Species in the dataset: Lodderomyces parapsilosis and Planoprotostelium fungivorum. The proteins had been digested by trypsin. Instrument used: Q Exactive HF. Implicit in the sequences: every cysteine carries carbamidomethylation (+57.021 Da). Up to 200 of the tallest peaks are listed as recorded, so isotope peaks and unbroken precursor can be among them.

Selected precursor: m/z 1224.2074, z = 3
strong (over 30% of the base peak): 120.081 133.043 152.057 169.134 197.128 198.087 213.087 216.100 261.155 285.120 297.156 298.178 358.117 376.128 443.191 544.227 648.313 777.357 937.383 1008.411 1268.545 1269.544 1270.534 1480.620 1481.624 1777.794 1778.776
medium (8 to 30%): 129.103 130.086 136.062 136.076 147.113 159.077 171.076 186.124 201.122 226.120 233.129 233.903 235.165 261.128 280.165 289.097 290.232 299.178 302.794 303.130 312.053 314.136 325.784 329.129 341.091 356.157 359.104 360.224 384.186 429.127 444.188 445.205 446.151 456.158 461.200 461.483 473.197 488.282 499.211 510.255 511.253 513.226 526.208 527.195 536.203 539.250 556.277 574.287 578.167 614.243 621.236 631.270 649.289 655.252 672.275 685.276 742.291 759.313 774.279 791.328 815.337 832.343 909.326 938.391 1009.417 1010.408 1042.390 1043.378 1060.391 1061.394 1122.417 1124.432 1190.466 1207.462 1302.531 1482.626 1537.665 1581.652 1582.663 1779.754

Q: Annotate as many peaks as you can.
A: y10 1268.55, internal-PV 197.13, internal-PV-CO 169.13, internal-PVT 298.18, y10 iso1 1269.54, y12 1480.62, internal-PAQ 297.16, y8 1008.41, b3 376.13, Imm-F 120.08, y2 261.16, y15 1777.79, b3-H2O 358.12, b2 216.10, internal-SNT-H2O 285.12, y12 iso1 1481.62, b5 544.23, y7 937.38, Imm-C(cam) 133.04, y5 648.31, internal-PD 213.09, b2-H2O 198.09, y6 777.36, y12 iso2 1482.63, internal-SNT 303.13, y14-NH3²⁺ 832.34, b5-NH3 527.20, internal-PVTPD 510.26, internal-PAQSDD 614.24, y13 1581.65, y7 iso1 938.39, internal-TPD 314.14, b11 1207.46, internal-IS 201.12, b6 672.28, b4-NH3 456.16, b7-NH3 742.29, b3-NH3 359.10, y8 iso1 1009.42, y13 iso1 1582.66, internal-PAQSD 499.21, b10 1060.39, b10 iso1 1061.39, y1 147.11, internal-CQ 289.10, y1-H2O 129.10, internal-PVT-H2O 280.17, b6-NH3 655.25, y3 360.22, Imm-Y 136.08, b12-H2O 1302.53, internal-QSDD 446.15, internal-CECQ 578.17, internal-CPA 329.13, internal-PYACE 621.24, b5-H2O 526.21, y4 488.28, b10-NH3 1043.38, b10-H2O 1042.39, internal-SA 159.08, internal-PAQS 384.19, b7 759.31, y1-NH3 130.09, y13²⁺ 791.33

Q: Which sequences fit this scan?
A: QSCPAQSDDAFISASNTLPVTPDPYACECQVNK (near certain, 99%)

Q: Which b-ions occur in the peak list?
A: b2, b3, b5, b6, b7, b10 and b11.